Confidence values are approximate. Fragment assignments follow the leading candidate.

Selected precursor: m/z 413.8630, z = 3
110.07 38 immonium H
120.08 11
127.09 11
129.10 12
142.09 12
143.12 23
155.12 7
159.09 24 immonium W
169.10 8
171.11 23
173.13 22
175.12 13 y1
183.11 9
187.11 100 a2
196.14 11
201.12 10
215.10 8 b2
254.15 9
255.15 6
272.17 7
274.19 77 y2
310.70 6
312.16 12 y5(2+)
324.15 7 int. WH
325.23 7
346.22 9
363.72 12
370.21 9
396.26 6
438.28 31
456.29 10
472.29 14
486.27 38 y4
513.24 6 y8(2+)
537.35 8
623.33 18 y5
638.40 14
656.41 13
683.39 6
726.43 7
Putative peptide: DVDTWHPDVR
How sure: 99%
Modifications: none; Formula: C54H78N16O18; Monoisotopic mass: 1238.5680 Da; Mass error: -0.7 ppm; Explained intensity: 51%; Bonds covered: 5 of 9; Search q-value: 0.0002; Order not fixed by the main ion series: D1-V2, D3-W5, P7-D8

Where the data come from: Digestion of the proteins employed trypsin. MS2 spectra: HCD, acquired on Q Exactive.